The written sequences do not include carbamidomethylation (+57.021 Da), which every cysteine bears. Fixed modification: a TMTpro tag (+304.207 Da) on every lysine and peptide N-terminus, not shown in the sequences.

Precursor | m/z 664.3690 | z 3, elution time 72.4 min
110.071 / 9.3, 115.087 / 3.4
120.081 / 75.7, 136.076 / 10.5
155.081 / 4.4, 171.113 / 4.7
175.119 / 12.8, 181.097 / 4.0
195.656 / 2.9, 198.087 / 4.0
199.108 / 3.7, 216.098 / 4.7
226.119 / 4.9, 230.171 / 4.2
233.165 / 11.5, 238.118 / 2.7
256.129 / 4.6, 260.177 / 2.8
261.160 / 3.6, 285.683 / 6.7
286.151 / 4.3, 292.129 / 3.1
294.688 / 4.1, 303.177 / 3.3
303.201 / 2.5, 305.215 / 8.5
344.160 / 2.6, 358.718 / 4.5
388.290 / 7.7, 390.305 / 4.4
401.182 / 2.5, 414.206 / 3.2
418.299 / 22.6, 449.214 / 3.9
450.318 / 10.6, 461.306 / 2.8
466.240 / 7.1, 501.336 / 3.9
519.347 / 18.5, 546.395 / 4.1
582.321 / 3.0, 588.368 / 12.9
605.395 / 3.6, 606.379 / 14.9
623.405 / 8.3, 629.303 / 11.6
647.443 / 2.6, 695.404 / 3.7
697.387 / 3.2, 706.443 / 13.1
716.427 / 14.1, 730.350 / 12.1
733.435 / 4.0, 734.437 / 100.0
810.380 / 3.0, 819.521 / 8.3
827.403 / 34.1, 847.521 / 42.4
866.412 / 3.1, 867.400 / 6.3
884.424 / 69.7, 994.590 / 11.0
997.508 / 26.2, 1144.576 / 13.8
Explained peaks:
  175.12 y_1
  303.18 y_2
  466.24 y_3
  629.30 y_4
  730.35 y_5
  827.40 y_6
  414.21 y_6^2+
  884.42 y_7
  997.51 y_8
  1144.58 y_9
  418.30 b_1
  519.35 b_2
  606.38 b_3
  734.44 b_4
  847.52 b_5
  994.59 b_6
  286.15 y_2-NH3
  449.21 y_3-NH3
  810.38 y_6-NH3
  866.41 y_7-H2O
  867.40 y_7-NH3
  501.34 b_2-H2O
  588.37 b_3-H2O
  716.43 b_4-H2O
  390.31 a_1
  706.44 a_4
  819.52 a_5
  155.08 int. GP
  171.11 int. IG
  181.10 int. PT-H2O
  198.09 int. SQ-H2O
  199.11 int. PT
  216.10 int. SQ
  233.17 int. IF-CO
  238.12 int. GPT-H2O
  256.13 int. GPT
  261.16 int. IF
  292.13 int. YQ
  120.08 immonium F
  136.08 immonium Y
  305.22 tag ion
Assignment: ITSQIFIGPTYYQR, 99%
Modified residues: only the fixed ones; Chemical formula: C87[13C]7H144N20[15N]2O25; Bond coverage: 13 of 13; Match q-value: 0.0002; Source protein: DNA-directed RNA polymerase II subunit RPB2 (POLR2B, P30876); Neutral mass: 1990.085 Da; Order not fixed by the main ion series: none

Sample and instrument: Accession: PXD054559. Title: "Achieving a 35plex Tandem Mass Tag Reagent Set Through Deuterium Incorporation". The sample analysed here came from Homo sapiens. Experimental condition: material: cells. Digestion was done with trypsin. Which fragmentation method? HCD.